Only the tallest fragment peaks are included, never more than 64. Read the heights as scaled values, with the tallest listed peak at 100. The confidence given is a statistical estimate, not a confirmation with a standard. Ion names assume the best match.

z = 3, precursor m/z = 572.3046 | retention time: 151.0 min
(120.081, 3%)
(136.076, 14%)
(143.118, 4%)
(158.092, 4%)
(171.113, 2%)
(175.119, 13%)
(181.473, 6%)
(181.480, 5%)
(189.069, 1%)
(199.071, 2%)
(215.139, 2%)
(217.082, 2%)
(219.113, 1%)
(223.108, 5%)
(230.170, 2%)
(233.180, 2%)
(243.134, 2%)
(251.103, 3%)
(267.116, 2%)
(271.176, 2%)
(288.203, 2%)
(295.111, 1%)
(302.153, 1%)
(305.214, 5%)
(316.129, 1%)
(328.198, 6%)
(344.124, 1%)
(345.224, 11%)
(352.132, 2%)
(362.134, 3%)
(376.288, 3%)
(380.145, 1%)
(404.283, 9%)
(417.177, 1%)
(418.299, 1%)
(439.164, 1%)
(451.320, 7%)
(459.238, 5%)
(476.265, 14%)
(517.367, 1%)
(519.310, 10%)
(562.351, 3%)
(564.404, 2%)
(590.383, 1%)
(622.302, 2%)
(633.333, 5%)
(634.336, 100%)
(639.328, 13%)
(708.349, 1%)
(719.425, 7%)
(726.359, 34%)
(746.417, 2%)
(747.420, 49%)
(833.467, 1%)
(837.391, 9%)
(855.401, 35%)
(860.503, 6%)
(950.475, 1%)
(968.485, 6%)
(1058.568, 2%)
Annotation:
175.119  y1 +R
288.203  y2 +I
345.224  y3 +G
476.265  y4 +M
639.328  y5 +Y
726.359  y6 +S
855.401  y7 +E
968.485  y8 +L
404.283  b1 +(tmtpro)-V
519.310  b2 +D
634.336  b3 +D
747.420  b4 +L
860.503  b5 +L
158.092  y1-NH3
271.176  y2-NH3
328.198  y3-NH3
459.238  y4-NH3
622.302  y5-NH3
708.349  y6-H2O
837.391  y7-H2O
950.475  y8-H2O
1058.568  b7-H2O
376.288  a1
719.425  a4
143.118  internal-GI-CO
171.113  internal-GI
189.069  internal-MG
199.071  internal-ES-H2O
215.139  internal-LE-CO
217.082  internal-ES
223.108  internal-SY-CO
243.134  internal-LE
251.103  internal-SY
267.116  internal-YM-CO
295.111  internal-YM
302.153  internal-MGI
352.132  internal-YMG
362.134  internal-ESY-H2O
380.145  internal-ESY
439.164  internal-SYMG
136.076  imm. Y
305.214  intact tag
Rank 1: (tmtpro)-VDDLLESYMGIR
Certainty: almost certain, 99%
Modified residues: a TMTpro tag on the N-terminus
Elemental formula: C69[13C]7H124N16[15N]2O24S
Theoretical neutral mass: 1713.8932 Da
Precursor error: -0.7 ppm
Matched intensity: 90%
Backbone bonds with an ion: 11 of 11
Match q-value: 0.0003
Precursor neutral mass: 1713.892 Da
Order not shown by the fragments: none

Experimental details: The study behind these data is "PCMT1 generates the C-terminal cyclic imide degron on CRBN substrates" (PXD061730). Species in the dataset: Homo sapiens and Mus musculus. Sample details: run type: fraction series; material: hippocampus; tmt channels: wild type and Crbn knockout mice (4 each); fraction: 14. Proteolytic enzyme: trypsin. The spectra come from Orbitrap Eclipse, and fragmentation was by HCD.